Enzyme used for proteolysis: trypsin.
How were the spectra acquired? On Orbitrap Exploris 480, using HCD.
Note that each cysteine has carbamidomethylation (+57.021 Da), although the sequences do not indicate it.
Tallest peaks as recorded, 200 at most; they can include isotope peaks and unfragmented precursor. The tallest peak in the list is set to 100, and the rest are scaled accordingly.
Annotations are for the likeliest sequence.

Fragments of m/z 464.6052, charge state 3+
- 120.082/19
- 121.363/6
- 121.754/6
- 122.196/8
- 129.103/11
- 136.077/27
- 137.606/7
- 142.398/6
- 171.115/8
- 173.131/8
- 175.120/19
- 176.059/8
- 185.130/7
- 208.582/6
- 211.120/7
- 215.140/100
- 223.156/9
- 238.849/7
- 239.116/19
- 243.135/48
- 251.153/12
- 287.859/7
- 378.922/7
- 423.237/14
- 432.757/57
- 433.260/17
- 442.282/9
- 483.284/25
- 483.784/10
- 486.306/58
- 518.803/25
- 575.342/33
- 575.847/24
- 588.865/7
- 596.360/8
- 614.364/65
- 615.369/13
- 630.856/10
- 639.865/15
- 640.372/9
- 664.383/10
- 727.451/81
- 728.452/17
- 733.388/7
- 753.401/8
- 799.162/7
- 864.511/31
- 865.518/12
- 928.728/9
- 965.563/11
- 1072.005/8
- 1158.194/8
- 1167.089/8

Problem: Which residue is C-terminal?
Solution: Arginine, i.e. R.

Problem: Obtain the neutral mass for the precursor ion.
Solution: Neutral mass = 3 × (m/z − 1.00728) = 1390.794 Da.

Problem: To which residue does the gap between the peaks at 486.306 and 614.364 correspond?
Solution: The peaks are 128.058 apart, matching glutamine (Q) with residue mass 128.059.

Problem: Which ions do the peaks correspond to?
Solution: 175.12 = y1+ +R, 486.31 = y4+ +PIT, 614.36 = y5+ +Q, 727.45 = y6+ +I, 864.51 = y7+ +H, 432.76 = y7++, 965.56 = y8+ +T, 483.28 = y8++, 518.80 = y9++ +A, 575.34 = y10++ +L, 639.87 = y11++ +E, 243.14 = b2+ +LE, 596.36 = y5-H2O+, 630.86 = y11-H2O++, 215.14 = a2+, 185.13 = internal-LA, 211.12 = internal-TH-CO, 223.16 = internal-HI-CO, 239.12 = internal-TH, 251.15 = internal-HI, 423.24 = internal-LATH, 433.26 = y7++ iso1, 483.78 = y8++ iso1, 575.85 = y10++ iso1, 615.37 = y5+ iso1, 640.37 = y11++ iso1, 728.45 = y6+ iso1, 865.52 = y7+ iso1

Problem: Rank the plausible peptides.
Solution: LELATHIQPITR, probability 0.99

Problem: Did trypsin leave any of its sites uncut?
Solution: No, none.

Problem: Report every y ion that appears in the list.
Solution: y1, y4, y5, y6, y7, y8, y9, y10 and y11.